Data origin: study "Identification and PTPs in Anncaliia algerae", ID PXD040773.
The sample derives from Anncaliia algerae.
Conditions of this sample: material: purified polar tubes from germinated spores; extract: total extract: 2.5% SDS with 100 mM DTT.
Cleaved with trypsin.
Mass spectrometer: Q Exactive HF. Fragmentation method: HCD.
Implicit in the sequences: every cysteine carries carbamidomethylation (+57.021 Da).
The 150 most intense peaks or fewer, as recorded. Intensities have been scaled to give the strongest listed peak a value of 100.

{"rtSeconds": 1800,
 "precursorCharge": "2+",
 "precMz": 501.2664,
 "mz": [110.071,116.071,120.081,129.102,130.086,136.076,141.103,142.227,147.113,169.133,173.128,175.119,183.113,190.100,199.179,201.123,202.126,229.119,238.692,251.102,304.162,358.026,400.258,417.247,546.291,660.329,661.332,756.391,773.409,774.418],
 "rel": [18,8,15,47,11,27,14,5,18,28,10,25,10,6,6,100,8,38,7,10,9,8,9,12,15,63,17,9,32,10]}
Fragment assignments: 175.119 y1, 201.123 a2, 202.126 a2 M+1, 229.119 b2, 304.162 y2, 417.247 y3, 546.291 y4, 660.329 y5, 661.332 y5 M+1, 756.391 y6-NH3, 773.409 y6, 774.418 y6 M+1
Likeliest peptide: DLINELER
Estimated confidence: 0.99
Lower-ranked matches: nothing close
Monoisotopic mass: 1000.5189 Da
Error: -0.7 ppm
Backbone bonds with an ion: 6 of 7
Taxon: Anncaliia algerae
Stretches of unproven order: D1-L2